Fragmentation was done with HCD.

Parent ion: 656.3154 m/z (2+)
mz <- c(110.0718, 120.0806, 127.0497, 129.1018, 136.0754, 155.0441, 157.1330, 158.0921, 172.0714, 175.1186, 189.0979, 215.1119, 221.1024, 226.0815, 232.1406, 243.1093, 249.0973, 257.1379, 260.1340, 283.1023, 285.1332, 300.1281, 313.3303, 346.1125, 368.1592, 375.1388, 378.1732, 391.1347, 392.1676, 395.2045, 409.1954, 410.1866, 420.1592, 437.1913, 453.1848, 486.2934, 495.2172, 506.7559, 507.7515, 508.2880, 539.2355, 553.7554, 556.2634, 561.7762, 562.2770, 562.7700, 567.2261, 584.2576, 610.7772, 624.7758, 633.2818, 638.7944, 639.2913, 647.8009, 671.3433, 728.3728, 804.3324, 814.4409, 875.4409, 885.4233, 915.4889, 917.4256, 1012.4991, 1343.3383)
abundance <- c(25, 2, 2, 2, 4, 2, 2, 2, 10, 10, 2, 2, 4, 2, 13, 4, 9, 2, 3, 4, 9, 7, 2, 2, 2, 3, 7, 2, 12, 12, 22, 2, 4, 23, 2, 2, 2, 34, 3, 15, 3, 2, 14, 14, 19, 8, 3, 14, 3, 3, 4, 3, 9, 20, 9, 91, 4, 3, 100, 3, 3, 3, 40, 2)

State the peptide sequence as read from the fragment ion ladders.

Precursor record: m/z 656.3154 | charge 2+ | neutral mass 1310.616 Da.

y ladder, read from the C-terminal end, beginning with water plus a proton (19.018):
y1 175.1186: +156.1008 = R
y2 232.1406: +57.0220 = G
y3 395.2045: +163.0639 = Y
y4 508.2880: +113.0835 = L/I
y6 728.3728: +220.0848 = a gap that fits G + Y (order open)
y7 875.4409: +147.0681 = F
y8 1012.4991: +137.0582 = H
From the last y ion up to MH+: 299.12 = an unread stretch

Series: b; read from: N-terminus; start: a proton (1.007):
b2 172.0714: +171.0641 = a gap that fits G + N (order open)
b3 300.1281: +128.0567 = Q
b4 437.1913: +137.0632 = H
b5 584.2576: +147.0663 = F
b ion 917.4256: +333.1680 = an unread stretch
The last b ion falls 376.19 short of MH+ minus water, which corresponds to an unread stretch

These steps get as far as [gap 171.0641]QHF[gap 220.0848]LYGR, leaving the gaps open. Leu and Ile weigh the same, so both are written L.

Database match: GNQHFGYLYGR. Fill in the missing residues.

- GN: calculated 171.064, observed 171.0641
- GY: calculated 220.085, observed 220.0848
Peptide mass: 1310.616 Da (calculated).

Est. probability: 99%
Peak identities:
175.1186 y1
232.1406 y2
395.2045 y3
508.2880 y4
728.3728 y6
875.4409 y7
1012.4991 y8
506.7559 y8^2
172.0714 b2
300.1281 b3
437.1913 b4
584.2576 b5
917.4256 b8
158.0921 y1-NH3
215.1119 y2-NH3
378.1732 y3-NH3
155.0441 b2-NH3
283.1023 b3-NH3
420.1592 b4-NH3
567.2261 b5-NH3
409.1954 a4
556.2634 a5
647.8009 precursor-NH3^2
243.1093 internal-NQ
257.1379 internal-HF-CO
285.1332 internal-HF
368.1592 internal-FGY
110.0718 H immonium
120.0806 F immonium
136.0754 Y immonium